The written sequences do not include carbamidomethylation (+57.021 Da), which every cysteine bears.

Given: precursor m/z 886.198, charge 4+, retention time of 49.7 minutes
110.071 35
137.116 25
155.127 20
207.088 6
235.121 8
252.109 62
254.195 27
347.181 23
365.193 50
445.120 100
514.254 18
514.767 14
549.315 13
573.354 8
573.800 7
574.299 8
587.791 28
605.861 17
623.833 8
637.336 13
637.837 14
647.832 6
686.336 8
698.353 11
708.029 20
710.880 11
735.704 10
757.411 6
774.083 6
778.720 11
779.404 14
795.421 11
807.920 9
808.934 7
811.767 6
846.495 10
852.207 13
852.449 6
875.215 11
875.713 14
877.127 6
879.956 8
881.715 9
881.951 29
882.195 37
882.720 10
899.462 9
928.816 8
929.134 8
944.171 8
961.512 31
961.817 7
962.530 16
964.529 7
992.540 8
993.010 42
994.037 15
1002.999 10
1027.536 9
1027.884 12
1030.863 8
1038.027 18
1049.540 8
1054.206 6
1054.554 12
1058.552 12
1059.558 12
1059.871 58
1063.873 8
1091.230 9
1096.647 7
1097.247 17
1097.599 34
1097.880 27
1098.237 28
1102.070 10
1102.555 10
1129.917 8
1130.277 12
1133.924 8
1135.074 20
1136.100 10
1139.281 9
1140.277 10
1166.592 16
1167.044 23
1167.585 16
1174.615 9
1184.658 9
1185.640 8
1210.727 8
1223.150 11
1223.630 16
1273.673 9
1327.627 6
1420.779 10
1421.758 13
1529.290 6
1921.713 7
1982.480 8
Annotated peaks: immonium H = 110.071, y(1)-H2O = 137.116, y(1) = 155.127, b(2) = 252.109, y(2) = 254.195, b(3)-H2O = 347.181, b(3) = 365.193, b(9)^2 = 514.254, y(10)^2 = 549.315, y(5) = 573.354, b(10)^2 = 587.791, y(11)^2 = 605.861, b(11)^2 = 637.336, b(11)^2 13C = 637.837, y(21)^3 = 708.029, b(13)^2 = 779.404, y(8) = 846.495, y(25)^3 = 877.127, parent-H2O^4 = 881.715, parent-NH3^4 = 881.951, parent-NH3^4 13C = 882.195, y(9) = 961.512, y(20)^2 = 993.010, y(29)^3 = 1027.536, y(30)^3 = 1059.871, y(10) = 1097.599, y(22)^2 = 1135.074
Possible peptides:
1. HNLPHNSLNFVFHGGSGSTAQEIK[+8.0142]DSVSYGVVK[+8.0142]: 98%
Modified residues: a heavy SILAC label on K24 and a heavy SILAC label on K33
Calculated mass: 3540.7721 Da
Intensity explained: 44%
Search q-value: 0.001
From protein: Fructose-bisphosphate aldolase class 2 (fbaA, P0AB72)
Measured neutral mass: 3540.763 Da
Order not shown by the fragments: H1-N2, H5-L8, G14-E22, S26-S28, Y29-V31

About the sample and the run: Material from Escherichia coli was analysed. Digestion was done with trypsin. These are HCD spectra acquired on LTQ Orbitrap Elite.